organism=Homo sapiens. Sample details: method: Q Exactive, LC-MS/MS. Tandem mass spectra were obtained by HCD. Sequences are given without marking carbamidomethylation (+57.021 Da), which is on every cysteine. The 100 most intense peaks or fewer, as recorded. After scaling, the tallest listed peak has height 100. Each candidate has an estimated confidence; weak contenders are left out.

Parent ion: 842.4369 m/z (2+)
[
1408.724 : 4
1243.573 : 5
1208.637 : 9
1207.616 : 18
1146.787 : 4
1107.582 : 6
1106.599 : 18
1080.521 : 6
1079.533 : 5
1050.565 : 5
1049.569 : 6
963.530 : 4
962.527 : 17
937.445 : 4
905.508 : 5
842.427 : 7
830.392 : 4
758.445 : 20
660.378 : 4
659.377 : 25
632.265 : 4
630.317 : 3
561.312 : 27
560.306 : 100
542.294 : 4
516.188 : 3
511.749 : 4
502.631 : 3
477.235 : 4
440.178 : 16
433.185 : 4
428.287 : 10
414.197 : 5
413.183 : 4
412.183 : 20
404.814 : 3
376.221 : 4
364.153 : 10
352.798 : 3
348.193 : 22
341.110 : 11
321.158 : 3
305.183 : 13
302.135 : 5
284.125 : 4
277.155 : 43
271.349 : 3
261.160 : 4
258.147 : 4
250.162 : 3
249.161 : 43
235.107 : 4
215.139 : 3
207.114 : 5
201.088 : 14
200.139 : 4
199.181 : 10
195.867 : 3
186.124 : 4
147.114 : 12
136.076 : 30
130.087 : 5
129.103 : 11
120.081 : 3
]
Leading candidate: IYAETGSGFVVPSASAK
Confidence in the match: confident
Formula: C76H118N18O25; Theoretical neutral mass: 1682.8516 Da; Precursor error: +4.6 ppm; Matched intensity: 71%; Bond coverage: 13 of 16; Protein match: 2,4-dienoyl-CoA reductase [(3E)-enoyl-CoA-producing], mitochondrial (DECR1, Q16698); Position in protein: 198-214; Taxon: Homo sapiens; Residues whose order the peaks leave open: I1-Y2, P12-S13, S15-A16
Assigned peaks:
* 120.081 = Imm-F
* 129.103 = y1-H2O
* 130.087 = y1-NH3
* 136.076 = Imm-Y
* 147.114 = y1
* 200.139 = y2-H2O
* 201.088 = internal-AE
* 207.114 = internal-YA-CO
* 235.107 = internal-YA
* 249.161 = a2
* 250.162 = a2 M+1
* 277.155 = b2
* 284.125 = internal-AET-H2O
* 302.135 = internal-AET
* 305.183 = y3
* 348.193 = b3
* 364.153 = internal-YAE
* 376.221 = y4
* 414.197 = internal-PSASA
* 477.235 = b4
* 542.294 = y6-H2O
* 560.306 = y6
* 561.312 = y6 M+1
* 659.377 = y7
* 660.378 = y7 M+1
* 758.445 = y8
* 905.508 = y9
* 962.527 = y10
* 963.530 = y10 M+1
* 1049.569 = y11
* 1050.565 = y11 M+1
* 1106.599 = y12